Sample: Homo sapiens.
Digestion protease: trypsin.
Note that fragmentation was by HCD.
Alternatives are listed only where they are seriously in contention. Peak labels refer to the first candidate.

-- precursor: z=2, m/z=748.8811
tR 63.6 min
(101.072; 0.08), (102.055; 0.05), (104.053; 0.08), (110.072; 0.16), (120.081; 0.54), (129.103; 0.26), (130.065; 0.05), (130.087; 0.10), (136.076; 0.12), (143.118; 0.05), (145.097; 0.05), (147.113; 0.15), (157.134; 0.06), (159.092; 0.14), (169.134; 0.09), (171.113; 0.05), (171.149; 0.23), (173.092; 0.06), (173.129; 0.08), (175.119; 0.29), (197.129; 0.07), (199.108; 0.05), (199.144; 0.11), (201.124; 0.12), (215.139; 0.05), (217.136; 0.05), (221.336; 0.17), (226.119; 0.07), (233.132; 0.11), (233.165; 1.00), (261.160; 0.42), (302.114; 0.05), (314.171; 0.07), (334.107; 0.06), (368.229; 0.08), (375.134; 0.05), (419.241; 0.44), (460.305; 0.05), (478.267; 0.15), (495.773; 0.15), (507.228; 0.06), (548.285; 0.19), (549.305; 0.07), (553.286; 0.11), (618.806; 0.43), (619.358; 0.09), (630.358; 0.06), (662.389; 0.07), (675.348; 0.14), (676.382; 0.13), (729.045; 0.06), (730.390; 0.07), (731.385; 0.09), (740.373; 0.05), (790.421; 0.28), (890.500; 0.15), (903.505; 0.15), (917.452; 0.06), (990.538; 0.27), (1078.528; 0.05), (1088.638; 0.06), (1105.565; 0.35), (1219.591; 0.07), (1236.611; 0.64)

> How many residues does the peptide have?
12 residues long.

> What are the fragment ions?
mz,ion
102.055,E immonium
104.053,M immonium
120.081,F immonium
173.129,SL-CO internal
175.119,y(1)
201.124,SL internal
233.165,a(2)
261.160,b(2)
334.107,MDS internal
419.241,y(3)
495.773,y(8) 2+
507.228,b(4)
548.285,y(4)
553.286,y(9) 2+
618.806,y(10) 2+
675.348,y(11) 2+
676.382,y(5)
740.373,prec-NH3 2+
790.421,y(6)
903.505,y(7)
990.538,y(8)
1078.528,b(9)
1105.565,y(9)
1236.611,y(10)

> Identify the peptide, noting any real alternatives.
FIMDSLNKEPFR
Reliability: confident

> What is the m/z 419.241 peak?
m/z 419.241 is labelled y(3), which refers to the last 3 residues (PFR), charge 1+.